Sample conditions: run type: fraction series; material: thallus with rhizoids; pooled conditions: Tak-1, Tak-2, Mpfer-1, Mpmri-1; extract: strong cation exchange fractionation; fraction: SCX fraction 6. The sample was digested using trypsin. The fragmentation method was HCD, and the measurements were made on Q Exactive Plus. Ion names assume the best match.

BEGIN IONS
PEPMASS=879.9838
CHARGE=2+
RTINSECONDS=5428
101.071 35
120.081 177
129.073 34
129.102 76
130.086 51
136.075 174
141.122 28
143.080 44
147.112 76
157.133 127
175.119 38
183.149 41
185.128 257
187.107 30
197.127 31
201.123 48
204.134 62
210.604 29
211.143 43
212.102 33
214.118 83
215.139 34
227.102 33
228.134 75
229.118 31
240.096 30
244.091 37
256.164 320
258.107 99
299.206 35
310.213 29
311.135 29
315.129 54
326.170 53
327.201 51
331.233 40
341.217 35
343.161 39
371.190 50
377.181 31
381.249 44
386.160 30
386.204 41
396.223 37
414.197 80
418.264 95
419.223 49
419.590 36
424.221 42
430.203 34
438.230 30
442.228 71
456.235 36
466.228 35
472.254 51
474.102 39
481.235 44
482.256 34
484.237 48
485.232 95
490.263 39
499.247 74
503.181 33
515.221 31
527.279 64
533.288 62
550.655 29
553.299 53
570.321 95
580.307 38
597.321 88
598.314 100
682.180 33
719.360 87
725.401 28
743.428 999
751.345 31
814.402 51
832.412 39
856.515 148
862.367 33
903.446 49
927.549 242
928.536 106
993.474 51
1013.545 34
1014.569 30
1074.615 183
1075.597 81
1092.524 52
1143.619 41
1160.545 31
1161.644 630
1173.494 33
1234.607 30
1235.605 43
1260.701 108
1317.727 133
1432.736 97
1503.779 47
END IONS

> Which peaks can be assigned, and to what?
[(147.11, "y1"), (331.23, "y3"), (418.26, "y4"), (533.29, "y5"), (743.43, "y7"), (856.52, "y8"), (927.55, "y9"), (1074.62, "y10"), (1161.64, "y11"), (1260.70, "y12"), (1317.73, "y13"), (1503.78, "y15"), (185.13, "b2"), (256.16, "b3"), (327.20, "b4"), (442.23, "b5"), (499.25, "b6"), (598.31, "b7"), (832.41, "b9"), (903.45, "b10"), (129.10, "y1-H2O"), (130.09, "y1-NH3"), (1143.62, "y11-H2O"), (424.22, "b5-H2O"), (481.24, "b6-H2O"), (580.31, "b7-H2O"), (814.40, "b9-H2O"), (157.13, "a2"), (299.21, "a4"), (570.32, "a7"), (143.08, "int. AA"), (183.15, "int. IP-CO"), (187.11, "int. VS"), (201.12, "int. ID-CO"), (211.14, "int. IP"), (229.12, "int. ID"), (244.09, "int. ADG"), (258.11, "int. AAD"), (315.13, "int. AADG"), (326.17, "int. PID"), (343.16, "int. ADGV"), (371.19, "int. LAAD"), (484.24, "int. PIDSA"), (597.32, "int. PIDSAL"), (120.08, "immonium F")]

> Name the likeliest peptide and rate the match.
ALAADGVSFAIPIDSALK
Certainty: 99%

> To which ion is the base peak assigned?
m/z 743.428 represents y7, namely the last 7 residues (PIDSALK), charge 1+.

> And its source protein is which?
PDZ domain-containing protein (AXG93_2891s1460, A0A176WNB6), residues 342 to 359; number of other genes with the same peptide: 1.

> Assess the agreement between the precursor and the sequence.
Referenced to the computed m/z of 879.9855, the error is -1.9 ppm.